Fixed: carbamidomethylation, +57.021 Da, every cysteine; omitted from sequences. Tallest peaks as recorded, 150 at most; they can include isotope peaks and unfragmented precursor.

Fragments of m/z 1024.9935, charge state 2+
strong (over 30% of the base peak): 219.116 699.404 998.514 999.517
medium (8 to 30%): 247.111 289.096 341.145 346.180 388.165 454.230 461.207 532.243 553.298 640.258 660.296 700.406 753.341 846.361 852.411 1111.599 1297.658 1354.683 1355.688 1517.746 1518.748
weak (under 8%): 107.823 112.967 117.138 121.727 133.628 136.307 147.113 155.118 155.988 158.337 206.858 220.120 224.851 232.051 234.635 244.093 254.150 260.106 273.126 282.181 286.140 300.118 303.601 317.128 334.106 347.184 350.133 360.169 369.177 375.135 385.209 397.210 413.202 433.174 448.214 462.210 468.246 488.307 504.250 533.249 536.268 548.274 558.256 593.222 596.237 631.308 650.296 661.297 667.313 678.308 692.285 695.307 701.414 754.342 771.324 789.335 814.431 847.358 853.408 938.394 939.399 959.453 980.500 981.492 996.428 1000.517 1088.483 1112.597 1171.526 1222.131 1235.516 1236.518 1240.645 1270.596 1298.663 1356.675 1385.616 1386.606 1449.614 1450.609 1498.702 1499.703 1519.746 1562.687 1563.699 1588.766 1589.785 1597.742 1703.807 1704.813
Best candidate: M(+15.99)VVDAYGGEIPSDPNELVK (99%)
Mods: oxidation on M1; Elemental formula: C89H141N21O32S; Monoisotopic mass: 2047.9772 Da; Error: -2.3 ppm; Share of listed intensity explained: 71%; Bonds covered: 13 of 18; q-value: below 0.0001; Organism: Prevotella intermedia; Order not fixed by the main ion series: M1-V2, P11-S12, P14-N15, E16-V18
Fragment assignments: y6 699.40; y9 998.51; y9 isotope 999.52; a2 219.12; y13 1354.68; b2 247.11; y6 isotope 700.41; b3 346.18; y13 isotope 1355.69; b4 461.21; b5 532.24; int. PNEL 454.23; y10 1111.60; y16++ 852.41; y14 isotope 1518.75; int. PNELV 553.30; int. PSDPNE 640.26; y14 1517.75; y12 1297.66; int. PNE 341.15; y16 isotope 1704.81; y10 isotope 1112.60; b9 938.39; y16 1703.81; y9 2nd isotope 1000.52; y12 isotope 1298.66; int. VDA 286.14; b6 695.31; a5 504.25; y11 1240.65; b3-CH4SO 282.18; b9 isotope 939.40; y14 2nd isotope 1519.75; int. IPSD 413.20; y7 814.43; b3 isotope 347.18; y9-NH3 981.49; b5-CH4SO 468.25; b5 isotope 533.25; int. PSD 300.12; b6-CH4SO 631.31; b4 isotope 462.21; int. NE 244.09; a2 isotope 220.12; y4 488.31; y9-H2O 980.50; int. VVDA 385.21; int. DAY 350.13; a6 667.31; y6 2nd isotope 701.41; b4-CH4SO 397.21; y1 147.11
Probable second peptide in the scan: VCGAVLDVM(+15.99)ELGEPDESGR (2+, m/z 1024.97): b2 260.11; b3 317.13; b4 388.17; y4 448.21; y6 660.30; y7 789.34; y8 846.36; y10 1088.48; y11 1235.52; y13 1449.61

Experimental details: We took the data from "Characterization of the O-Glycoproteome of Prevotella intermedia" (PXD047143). Sample source (organism): Prevotella intermedia ATCC 25611 = DSM 20706. Conditions of this sample: strain: ATCC 25611. The digest was prepared with trypsin. Run on Orbitrap Fusion Lumos.